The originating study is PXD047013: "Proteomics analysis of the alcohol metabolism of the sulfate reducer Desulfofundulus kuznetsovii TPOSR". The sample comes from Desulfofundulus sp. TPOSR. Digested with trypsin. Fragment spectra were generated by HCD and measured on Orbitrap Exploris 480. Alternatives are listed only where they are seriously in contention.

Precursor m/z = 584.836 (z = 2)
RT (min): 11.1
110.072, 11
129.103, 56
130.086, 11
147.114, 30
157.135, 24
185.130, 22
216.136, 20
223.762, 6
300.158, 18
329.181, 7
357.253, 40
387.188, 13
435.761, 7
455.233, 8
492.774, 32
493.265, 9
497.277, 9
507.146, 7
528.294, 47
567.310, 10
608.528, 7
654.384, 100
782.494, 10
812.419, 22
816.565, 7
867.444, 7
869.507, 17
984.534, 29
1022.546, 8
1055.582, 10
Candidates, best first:
1. LADSKPAEPLK | 0.99
Elemental formula: C52H89N13O17; Monoisotopic mass: 1167.6499 Da; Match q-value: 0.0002; Protein match: Serine acetyltransferase (SAMN02745219_01609, A0A1M6G3C2); Location: 219-229; Precursor neutral mass: 1167.657 Da
Interpreted peaks:
110.072, 11 <?>
129.103, 56 <y1-H2O+>
130.086, 11 <y1-NH3+>
147.114, 30 <y1+>
157.135, 24 <a2+>
185.130, 22 <b2+>
216.136, 20 <int(SK)>
223.762, 6 <?>
300.158, 18 <b3+>
329.181, 7 <?>
357.253, 40 <y3+>
387.188, 13 <b4+>
435.761, 7 <?>
455.233, 8 <b9++>
492.774, 32 <y9++>
493.265, 9 <?>
497.277, 9 <b5-H2O+>
507.146, 7 <?>
528.294, 47 <y10++>
567.310, 10 <?>
608.528, 7 <?>
654.384, 100 <y6+>
782.494, 10 <?>
812.419, 22 <b8+>
816.565, 7 <?>
867.444, 7 <?>
869.507, 17 <y8+>
984.534, 29 <y9+>
1022.546, 8 <b10+>
1055.582, 10 <y10+>